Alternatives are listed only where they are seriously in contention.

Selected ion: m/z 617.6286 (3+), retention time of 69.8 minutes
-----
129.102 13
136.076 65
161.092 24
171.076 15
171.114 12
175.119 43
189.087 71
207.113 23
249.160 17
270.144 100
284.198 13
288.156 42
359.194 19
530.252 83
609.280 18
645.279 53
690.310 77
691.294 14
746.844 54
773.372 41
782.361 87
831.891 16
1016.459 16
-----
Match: TSVAIYAEQDKN(deam)SMHR (confidence 99%)
PTMs: deamidation on N12
Calculated monoisotopic mass: 1849.8629 Da
Mass error: +0.6 ppm
Source protein: Pyruvate carboxylase 1 (pyc-1, O17732)
Protein's organism: Caenorhabditis elegans
Neutral mass: 1849.864 Da
Fragment matches: 136.076 -> imm. Y | 161.092 -> a2 | 171.076 -> b2-18 | 171.114 -> VA internal | 175.119 -> y1 | 189.087 -> b2 | 270.144 -> b3-18 | 284.198 -> VAI internal | 288.156 -> b3 | 359.194 -> b4 | 530.252 -> y4 | 645.279 -> y5 | 690.310 -> y11^2+ | 746.844 -> y12^2+ | 773.372 -> y6 | 782.361 -> y13^2+ | 831.891 -> y14^2+ | 1016.459 -> y8

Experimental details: The sample is from Caenorhabditis elegans. Experimental condition: material: whole animals, neuronal proteins labelled by TurboID; genotype: pkc-1(nj3) loss of function; pan-neuronal TurboID; time: young adult; extract: streptavidin-enriched proteins, total peptides. The proteins had been digested by trypsin. Spectra were recorded on Q Exactive HF using HCD fragmentation.